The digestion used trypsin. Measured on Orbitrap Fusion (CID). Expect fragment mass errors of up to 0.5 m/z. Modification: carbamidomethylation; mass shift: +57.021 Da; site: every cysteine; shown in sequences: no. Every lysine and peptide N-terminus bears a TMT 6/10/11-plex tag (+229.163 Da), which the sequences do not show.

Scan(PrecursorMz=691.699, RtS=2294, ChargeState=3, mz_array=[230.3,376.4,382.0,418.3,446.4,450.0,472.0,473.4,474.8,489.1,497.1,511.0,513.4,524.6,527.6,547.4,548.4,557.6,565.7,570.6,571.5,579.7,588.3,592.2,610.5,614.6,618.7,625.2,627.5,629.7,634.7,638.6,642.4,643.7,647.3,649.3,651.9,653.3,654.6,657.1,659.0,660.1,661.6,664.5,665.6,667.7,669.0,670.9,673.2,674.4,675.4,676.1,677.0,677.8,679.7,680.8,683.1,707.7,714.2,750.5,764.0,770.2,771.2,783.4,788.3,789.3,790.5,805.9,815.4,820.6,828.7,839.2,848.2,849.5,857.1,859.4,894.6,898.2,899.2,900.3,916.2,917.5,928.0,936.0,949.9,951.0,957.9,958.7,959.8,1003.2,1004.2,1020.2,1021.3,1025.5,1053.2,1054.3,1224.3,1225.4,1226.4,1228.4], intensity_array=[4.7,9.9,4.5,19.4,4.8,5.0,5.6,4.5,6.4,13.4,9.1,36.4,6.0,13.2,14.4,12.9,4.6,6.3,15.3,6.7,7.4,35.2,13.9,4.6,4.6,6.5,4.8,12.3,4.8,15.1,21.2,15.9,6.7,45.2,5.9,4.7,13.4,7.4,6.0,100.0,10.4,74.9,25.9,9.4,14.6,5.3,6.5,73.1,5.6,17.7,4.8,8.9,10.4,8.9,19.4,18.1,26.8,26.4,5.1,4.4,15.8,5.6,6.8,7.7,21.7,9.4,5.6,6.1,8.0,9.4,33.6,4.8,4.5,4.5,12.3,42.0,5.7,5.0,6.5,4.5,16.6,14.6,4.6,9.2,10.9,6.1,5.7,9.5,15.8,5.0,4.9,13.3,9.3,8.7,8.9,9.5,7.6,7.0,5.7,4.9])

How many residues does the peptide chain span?
A total of 14 residues.

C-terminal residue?
Arginine, written R.

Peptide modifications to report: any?
No, none.

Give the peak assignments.
418.3 = y(3) +GWR | 660.1 = y(5) +LE | 788.3 = y(6) +Q | 916.2 = y(7) +Q | 1053.2 = y(8) +H | 527.6 = y(8)++ | 511.0 = b(6)++ | 579.7 = b(7)++ +H | 643.7 = b(8)++ +Q | 707.7 = b(9)++ +Q | 764.0 = b(10)++ +L | 828.7 = b(11)++ +E | 857.1 = b(12)++ +G | 949.9 = b(13)++ +W | 789.3 = y(6) 13C

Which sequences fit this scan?
- RLQYTEHQQLEGWR	99%

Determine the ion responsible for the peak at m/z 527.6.
m/z 527.6 is due to y(8)++, that is, the last 8 residues (HQQLEGWR), charge 2+.

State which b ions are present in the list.
b6, b7, b8, b9, b10, b11, b12 and b13.

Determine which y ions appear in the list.
y3, y5, y6, y7 and y8.

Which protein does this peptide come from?
Transcription factor CP2-like protein 1 (TFCP2L1, Q9NZI6), residues 108 to 121 (not unique: other genes encoding it, 1).